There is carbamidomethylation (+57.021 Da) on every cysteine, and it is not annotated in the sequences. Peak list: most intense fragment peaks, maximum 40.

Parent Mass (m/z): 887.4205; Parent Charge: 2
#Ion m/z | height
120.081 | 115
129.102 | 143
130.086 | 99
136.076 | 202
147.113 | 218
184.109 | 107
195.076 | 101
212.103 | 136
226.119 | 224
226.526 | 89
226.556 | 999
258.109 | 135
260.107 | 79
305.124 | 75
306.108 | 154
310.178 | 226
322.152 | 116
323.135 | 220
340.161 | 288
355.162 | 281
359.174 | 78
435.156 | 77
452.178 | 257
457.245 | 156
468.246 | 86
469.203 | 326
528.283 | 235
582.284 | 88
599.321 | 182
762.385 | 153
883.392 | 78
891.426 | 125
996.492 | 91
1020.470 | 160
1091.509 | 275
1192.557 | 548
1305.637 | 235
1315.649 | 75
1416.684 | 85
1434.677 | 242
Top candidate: NPQEITAEEYAAFYK
Estimated probability: 0.99
Precursor mass error: +0.4 ppm; Matched intensity: 76%; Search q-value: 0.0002; Protein match: Histidine kinase/HSP90-like ATPase domain-containing protein (FOMPIDRAFT_1109676, S8EQ62); Order taken from the database: N1-P2
Fragment assignments: 147.113 (y1); 310.178 (y2); 457.245 (y3); 528.283 (y4); 599.321 (y5); 762.385 (y6); 891.426 (y7); 1020.470 (y8); 1091.509 (y9); 1192.557 (y10); 1305.637 (y11); 1434.677 (y12); 212.103 (b2); 340.161 (b3); 469.203 (b4); 582.284 (b5); 129.102 (y1-H2O); 130.086 (y1-NH3); 1416.684 (y12-H2O); 195.076 (b2-NH3); 322.152 (b3-H2O); 323.135 (b3-NH3); 452.178 (b4-NH3); 184.109 (a2); 226.119 (internal PQ); 258.109 (internal QE); 355.162 (internal PQE); 468.246 (internal PQEI); 120.081 (immonium F); 136.076 (immonium Y)

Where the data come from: The origin of the sample is Fomitopsis pinicola. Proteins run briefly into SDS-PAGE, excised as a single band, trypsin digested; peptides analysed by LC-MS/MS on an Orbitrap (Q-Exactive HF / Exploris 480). enzyme=trypsin. These spectra were measured on Orbitrap Exploris 480.